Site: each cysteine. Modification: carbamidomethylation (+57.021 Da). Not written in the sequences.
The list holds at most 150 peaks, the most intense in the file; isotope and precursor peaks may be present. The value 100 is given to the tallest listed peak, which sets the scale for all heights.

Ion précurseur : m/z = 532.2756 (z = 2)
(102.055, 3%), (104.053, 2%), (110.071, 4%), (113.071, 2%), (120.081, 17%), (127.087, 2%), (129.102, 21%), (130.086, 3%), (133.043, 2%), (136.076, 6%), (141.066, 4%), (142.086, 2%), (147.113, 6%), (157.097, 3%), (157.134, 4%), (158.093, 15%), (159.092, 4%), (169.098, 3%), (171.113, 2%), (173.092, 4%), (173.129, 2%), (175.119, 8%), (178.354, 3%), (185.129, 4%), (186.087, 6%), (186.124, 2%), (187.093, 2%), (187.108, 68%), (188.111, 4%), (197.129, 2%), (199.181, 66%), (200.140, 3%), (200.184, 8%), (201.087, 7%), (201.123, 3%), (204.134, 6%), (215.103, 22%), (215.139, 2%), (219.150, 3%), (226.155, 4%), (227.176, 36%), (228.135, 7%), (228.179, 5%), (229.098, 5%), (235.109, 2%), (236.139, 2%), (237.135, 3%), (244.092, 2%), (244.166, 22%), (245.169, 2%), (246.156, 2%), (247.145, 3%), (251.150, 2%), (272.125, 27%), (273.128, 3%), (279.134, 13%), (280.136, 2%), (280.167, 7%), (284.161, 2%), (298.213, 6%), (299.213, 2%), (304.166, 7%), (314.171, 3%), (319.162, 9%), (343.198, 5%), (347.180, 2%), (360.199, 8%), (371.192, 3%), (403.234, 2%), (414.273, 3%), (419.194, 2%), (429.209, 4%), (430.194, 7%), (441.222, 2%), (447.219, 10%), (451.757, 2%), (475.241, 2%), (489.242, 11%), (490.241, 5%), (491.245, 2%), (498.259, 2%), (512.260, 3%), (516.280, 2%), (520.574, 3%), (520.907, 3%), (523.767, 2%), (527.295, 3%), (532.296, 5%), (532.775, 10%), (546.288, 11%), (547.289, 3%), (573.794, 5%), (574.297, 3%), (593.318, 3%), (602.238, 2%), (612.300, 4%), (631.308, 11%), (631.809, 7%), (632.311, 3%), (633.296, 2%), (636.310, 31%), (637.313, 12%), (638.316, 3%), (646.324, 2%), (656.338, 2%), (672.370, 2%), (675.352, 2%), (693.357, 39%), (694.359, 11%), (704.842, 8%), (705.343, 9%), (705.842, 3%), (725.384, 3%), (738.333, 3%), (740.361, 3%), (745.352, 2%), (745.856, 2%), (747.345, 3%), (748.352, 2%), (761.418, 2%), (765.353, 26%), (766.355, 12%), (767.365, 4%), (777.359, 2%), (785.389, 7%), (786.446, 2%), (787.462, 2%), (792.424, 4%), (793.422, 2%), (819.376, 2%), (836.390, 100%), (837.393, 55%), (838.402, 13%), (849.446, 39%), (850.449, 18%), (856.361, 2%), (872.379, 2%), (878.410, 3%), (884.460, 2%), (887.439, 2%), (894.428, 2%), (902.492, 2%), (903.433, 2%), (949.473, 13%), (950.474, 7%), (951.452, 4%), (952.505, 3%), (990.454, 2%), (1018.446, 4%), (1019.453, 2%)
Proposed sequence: DVGVFVQDGK - confident
PTMs: none | Molecular formula: C47H74N12O16 | Monoisotopic mass: 1062.5346 Da | Precursor error: +1.9 ppm | Backbone bonds with an ion: 8 of 9 | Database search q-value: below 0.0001 | Neutral mass: 1062.537 Da | Stretches of unproven order: D1-V2
Matched peaks:
m/z 120.081: imm. F
m/z 129.102: y1-H2O
m/z 130.086: y1-NH3
m/z 147.113: y1
m/z 186.124: y2-H2O
m/z 187.108: a2
m/z 188.111: a2 13C
m/z 204.134: y2
m/z 215.103: b2
m/z 272.125: b3
m/z 273.128: b3 13C
m/z 304.166: int GVF
m/z 319.162: y3
m/z 343.198: a4
m/z 347.180: y6 2+
m/z 371.192: b4
m/z 403.234: int VGVF
m/z 429.209: y4-H2O
m/z 430.194: y4-NH3
m/z 447.219: y4
m/z 546.288: y5
m/z 547.289: y5 13C
m/z 675.352: y6-H2O
m/z 693.357: y6
m/z 694.359: y6 13C
m/z 792.424: y7
m/z 793.422: y7 13C
m/z 849.446: y8
m/z 850.449: y8 13C
Probable co-eluting peptide: LLAEFENAR (2+), giving y1 175.119, b2 227.176, y2 246.156, b3 298.213, y3 360.199, y4 489.242, y5 636.310, y6 765.353, y7 836.390, y8 949.473

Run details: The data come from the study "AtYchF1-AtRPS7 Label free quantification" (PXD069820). Sample from Arabidopsis thaliana. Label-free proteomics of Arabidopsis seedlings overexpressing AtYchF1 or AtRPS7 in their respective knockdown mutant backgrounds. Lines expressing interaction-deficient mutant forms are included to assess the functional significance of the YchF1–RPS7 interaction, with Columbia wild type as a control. Conditions of this sample: material: whole seedlings; time: 11 days old. Proteins were cut into peptides with trypsin. Instrument used: Orbitrap Fusion Lumos. Fragmentation used: HCD.